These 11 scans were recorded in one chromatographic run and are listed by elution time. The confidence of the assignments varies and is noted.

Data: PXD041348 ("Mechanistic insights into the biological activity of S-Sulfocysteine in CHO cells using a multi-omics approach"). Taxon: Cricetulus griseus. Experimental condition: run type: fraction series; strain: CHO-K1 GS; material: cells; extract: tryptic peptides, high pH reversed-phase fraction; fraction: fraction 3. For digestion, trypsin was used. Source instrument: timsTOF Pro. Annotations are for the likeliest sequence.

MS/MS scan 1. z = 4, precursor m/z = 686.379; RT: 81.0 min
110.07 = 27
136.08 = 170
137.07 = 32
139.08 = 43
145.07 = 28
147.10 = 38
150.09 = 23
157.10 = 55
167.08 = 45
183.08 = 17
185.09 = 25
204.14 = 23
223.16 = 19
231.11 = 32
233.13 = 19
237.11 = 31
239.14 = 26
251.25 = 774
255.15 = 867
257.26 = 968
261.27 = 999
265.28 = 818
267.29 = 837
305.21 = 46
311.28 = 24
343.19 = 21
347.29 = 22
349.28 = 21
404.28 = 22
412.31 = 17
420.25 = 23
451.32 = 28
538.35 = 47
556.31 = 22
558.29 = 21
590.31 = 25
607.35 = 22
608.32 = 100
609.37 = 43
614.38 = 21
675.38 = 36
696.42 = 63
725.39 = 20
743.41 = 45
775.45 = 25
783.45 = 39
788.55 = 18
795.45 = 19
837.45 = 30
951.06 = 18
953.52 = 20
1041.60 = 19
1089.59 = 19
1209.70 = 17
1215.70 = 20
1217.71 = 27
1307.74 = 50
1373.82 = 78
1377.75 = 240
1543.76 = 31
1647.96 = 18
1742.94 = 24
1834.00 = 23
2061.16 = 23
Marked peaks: 136.08 [imm. Y], 305.21 [cleaved tag], 451.32 [y1], 538.35 [y2], 590.31 [b3-H2O], 608.32 [b3], 696.42 [y4], 783.45 [y5], 1377.75 [b7]
ID: (tmtpro)-DTSYSSK(tmtpro)PSLSTPSSASK(tmtpro), 0.90

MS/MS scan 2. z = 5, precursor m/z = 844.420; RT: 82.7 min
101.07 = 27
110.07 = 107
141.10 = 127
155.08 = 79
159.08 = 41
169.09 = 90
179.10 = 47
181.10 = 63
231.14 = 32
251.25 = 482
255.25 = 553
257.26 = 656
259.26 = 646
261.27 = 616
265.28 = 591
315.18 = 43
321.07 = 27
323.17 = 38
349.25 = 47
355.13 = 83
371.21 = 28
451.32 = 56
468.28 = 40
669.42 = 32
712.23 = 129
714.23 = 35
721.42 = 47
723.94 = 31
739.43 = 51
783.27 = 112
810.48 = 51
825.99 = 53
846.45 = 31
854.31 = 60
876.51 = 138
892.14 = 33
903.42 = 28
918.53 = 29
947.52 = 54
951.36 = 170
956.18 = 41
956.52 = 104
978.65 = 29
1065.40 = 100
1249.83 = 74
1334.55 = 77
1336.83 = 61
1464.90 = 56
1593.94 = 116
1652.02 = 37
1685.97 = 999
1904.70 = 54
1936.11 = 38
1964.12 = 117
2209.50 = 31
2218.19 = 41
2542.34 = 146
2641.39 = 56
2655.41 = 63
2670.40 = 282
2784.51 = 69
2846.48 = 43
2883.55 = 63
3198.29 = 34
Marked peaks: 101.07 [imm. Q], 110.07 [imm. H], 712.23 [y5], 723.94 [b8-H2O(2+)], 783.27 [y6], 825.99 [b10(2+)], 854.31 [y7], 918.53 [b12(2+)], 951.36 [y8], 978.65 [b3], 1065.40 [y10], 1249.83 [b6], 1334.55 [y13], 1336.83 [b7], 1464.90 [b8], 1593.94 [b9], 1936.11 [a13], 1964.12 [b13], 2542.34 [b19], 2670.40 [b20]
ID: (tmtpro)-K(tmtpro)LQLGTSQEGQGQPASHGEQLTPTAGGPAAGC(cam)C(cam)C(cam)R, 0.90

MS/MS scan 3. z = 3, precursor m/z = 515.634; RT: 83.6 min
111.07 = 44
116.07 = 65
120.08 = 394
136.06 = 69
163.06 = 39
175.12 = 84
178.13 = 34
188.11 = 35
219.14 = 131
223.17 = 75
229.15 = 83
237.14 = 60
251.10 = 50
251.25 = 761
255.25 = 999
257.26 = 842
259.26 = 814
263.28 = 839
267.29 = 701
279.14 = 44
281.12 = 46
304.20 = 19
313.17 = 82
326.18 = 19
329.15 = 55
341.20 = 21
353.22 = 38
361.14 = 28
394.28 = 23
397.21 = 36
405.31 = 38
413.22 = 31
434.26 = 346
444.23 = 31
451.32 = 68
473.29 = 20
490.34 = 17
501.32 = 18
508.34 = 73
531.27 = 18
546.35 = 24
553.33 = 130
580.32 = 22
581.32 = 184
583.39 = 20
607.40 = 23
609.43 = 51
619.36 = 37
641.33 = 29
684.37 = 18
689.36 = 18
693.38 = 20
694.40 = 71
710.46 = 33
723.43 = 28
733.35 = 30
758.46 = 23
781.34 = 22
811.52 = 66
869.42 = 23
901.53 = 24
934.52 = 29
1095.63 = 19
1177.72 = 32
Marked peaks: 120.08 [imm. F], 353.22 [y4-H2O(2+)], 434.26 [b1], 451.32 [y1], 508.34 [y2], 553.33 [a2], 581.32 [b2], 619.36 [y3-NH3], 694.40 [b3], 723.43 [y4]
ID: (tmtpro)-EFLQSQGK(tmtpro), 0.98

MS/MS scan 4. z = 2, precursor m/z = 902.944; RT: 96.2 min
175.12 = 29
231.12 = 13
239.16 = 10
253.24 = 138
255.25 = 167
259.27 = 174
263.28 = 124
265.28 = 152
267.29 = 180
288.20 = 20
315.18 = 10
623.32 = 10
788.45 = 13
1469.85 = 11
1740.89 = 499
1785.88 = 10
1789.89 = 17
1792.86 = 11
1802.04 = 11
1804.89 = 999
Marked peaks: 175.12 [y1], 288.20 [y2], 623.32 [b3], 1804.89 [precursor]
ID: (tmtpro)-C(cam)SAFM(ox)TSPVTDLR, 0.90

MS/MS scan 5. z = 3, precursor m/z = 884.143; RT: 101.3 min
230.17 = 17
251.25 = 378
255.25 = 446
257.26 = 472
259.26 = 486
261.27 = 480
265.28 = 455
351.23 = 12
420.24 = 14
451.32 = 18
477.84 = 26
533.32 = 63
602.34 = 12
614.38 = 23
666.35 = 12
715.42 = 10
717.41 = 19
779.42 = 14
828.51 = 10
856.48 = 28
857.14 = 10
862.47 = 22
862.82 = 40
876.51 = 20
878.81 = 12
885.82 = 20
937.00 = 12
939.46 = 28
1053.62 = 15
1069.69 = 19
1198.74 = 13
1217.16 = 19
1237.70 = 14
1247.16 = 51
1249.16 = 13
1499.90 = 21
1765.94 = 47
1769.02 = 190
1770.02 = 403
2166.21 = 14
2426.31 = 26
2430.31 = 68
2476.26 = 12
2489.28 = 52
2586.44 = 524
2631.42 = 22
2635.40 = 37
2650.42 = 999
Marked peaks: 420.24 [b1], 451.32 [y1], 477.84 [y3(2+)], 602.34 [b3-CH4SO], 666.35 [b3], 779.42 [b4], 856.48 [y10(2+)], 862.82 [precursor-CH4SO(3+)], 939.46 [b5], 1069.69 [y4], 1198.74 [y5], 1499.90 [y8], 2650.42 [precursor]
ID: (tmtpro)-DVM(ox)IC(cam)PDTSLEDAK(tmtpro)K(tmtpro), 0.90

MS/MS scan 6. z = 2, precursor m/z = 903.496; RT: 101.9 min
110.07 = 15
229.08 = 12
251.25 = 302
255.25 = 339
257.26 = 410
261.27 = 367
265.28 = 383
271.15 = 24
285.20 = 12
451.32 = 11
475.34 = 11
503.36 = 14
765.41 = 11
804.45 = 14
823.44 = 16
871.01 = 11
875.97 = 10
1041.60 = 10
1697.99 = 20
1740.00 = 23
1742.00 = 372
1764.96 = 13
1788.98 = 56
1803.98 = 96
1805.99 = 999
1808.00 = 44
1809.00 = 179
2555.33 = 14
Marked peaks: 451.32 [y1], 503.36 [b2], 765.41 [b4], 1041.60 [y6], 1805.99 [precursor]
ID: (tmtpro)-VVM(ox)DYANLEK(tmtpro), 0.90

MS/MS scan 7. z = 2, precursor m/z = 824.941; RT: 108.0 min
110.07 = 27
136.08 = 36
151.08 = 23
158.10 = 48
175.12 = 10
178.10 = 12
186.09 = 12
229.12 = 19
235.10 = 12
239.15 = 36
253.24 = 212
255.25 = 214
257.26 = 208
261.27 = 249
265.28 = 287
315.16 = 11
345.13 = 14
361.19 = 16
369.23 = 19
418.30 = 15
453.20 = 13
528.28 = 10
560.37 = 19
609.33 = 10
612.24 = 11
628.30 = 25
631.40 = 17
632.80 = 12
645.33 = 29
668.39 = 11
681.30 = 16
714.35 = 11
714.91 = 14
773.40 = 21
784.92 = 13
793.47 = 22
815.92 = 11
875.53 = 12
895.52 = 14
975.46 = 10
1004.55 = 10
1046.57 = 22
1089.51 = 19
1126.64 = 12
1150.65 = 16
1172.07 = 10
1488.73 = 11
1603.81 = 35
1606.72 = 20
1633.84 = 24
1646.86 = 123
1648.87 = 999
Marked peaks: 175.12 [y1], 560.37 [b3], 628.30 [y5-NH3], 645.33 [y5], 773.40 [y6], 815.92 [precursor-H2O(2+)], 975.46 [y8], 1004.55 [b7], 1089.51 [y9], 1648.87 [precursor]
ID: (tmtpro)-AALNAMQPPEFR, 0.90

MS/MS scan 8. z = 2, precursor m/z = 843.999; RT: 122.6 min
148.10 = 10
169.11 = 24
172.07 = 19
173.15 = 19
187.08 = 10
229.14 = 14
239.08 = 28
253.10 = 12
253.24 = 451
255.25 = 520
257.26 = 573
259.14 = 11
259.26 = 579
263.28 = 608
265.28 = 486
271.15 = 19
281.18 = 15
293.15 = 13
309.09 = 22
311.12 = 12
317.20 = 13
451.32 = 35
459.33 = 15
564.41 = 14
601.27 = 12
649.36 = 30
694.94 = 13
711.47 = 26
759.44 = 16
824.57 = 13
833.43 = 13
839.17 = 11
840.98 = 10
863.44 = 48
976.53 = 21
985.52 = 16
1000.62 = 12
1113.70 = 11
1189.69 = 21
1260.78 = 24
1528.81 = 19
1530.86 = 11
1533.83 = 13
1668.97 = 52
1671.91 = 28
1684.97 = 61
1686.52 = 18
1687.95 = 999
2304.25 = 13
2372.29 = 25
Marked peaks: 451.32 [y1], 564.41 [y2], 649.36 [b3], 711.47 [y3], 824.57 [y4], 863.44 [b5], 976.53 [b6]
ID: (tmtpro)-TQDVDLFIK(tmtpro), 0.90

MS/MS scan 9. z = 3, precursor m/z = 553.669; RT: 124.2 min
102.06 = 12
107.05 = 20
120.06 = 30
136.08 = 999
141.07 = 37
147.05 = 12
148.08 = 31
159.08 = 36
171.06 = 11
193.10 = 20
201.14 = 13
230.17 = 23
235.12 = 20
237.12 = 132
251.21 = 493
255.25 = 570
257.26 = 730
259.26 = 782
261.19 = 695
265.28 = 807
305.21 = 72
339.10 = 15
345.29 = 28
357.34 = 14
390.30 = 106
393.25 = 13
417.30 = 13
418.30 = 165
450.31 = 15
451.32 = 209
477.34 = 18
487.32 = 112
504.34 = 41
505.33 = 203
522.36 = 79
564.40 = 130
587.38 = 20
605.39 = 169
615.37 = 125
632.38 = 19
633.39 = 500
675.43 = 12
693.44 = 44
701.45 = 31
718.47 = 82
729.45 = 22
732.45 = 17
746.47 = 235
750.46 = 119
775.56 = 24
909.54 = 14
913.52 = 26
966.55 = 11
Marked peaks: 136.08 [imm. Y], 305.21 [cleaved tag], 390.30 [a1], 418.30 [b1], 451.32 [y1], 477.34 [a2], 487.32 [b2-H2O], 505.33 [b2], 564.40 [y2], 605.39 [a3], 615.37 [b3-H2O], 633.39 [b3], 675.43 [y3-H2O], 693.44 [y3], 718.47 [a4], 729.45 [b4-NH3], 732.45 [y4-H2O], 746.47 [b4], 750.46 [y4], 909.54 [b5], 913.52 [y5], 966.55 [b6]
ID: (tmtpro)-ISQLYGELK(tmtpro), 0.99

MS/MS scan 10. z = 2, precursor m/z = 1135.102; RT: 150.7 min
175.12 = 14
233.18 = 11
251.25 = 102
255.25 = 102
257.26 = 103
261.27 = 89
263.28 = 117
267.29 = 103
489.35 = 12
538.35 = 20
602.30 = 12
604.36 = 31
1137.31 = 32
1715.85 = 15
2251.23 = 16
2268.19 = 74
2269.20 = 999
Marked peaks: 175.12 [y1], 602.30 [y5], 604.36 [b3], 2269.20 [precursor]
ID: (tmtpro)-IADPDQPVLWLDQMPAR, 0.60

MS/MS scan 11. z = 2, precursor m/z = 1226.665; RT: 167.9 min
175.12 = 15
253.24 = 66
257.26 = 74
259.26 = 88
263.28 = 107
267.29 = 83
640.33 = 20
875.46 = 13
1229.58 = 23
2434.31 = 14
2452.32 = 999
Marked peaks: 175.12 [y1], 875.46 [y7], 2452.32 [precursor]
ID: (tmtpro)-GSATVISSQSIEIPLDDIFR, 0.60